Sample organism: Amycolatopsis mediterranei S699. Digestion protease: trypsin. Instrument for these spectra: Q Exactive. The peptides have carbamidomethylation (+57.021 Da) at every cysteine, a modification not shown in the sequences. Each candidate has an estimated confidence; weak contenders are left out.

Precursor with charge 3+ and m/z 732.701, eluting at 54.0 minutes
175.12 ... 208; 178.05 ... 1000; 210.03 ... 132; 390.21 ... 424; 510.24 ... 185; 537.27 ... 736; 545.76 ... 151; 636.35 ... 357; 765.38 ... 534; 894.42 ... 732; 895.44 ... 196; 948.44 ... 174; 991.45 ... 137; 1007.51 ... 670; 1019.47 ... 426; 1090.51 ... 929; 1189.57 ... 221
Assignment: VLPHEDADAAAVLEEVFSQR
Estimated confidence: 99%
Alternative assignments: none
PTMs: none
Molecular formula: C96H150N26O33
Monoisotopic mass: 2195.0859 Da
Share of listed intensity explained: 80%
Cleavages seen: 10 of 19
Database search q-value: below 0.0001
Protein: Flavoprotein disulfide reductase (RAM_04690, A0A9R0NRT4)
Residues: 212-231
Measured neutral mass: 2195.081 Da
Order taken from the database: V1-A9, S18-Q19
Assigned peaks: b11 = 1090.51; y4 = 537.27; y7 = 894.42; y8 = 1007.51; y6 = 765.38; b10 = 1019.47; y3 = 390.21; y5 = 636.35; b12 = 1189.57; y1 = 175.12; b10^2 = 510.24; b9 = 948.44; b11^2 = 545.76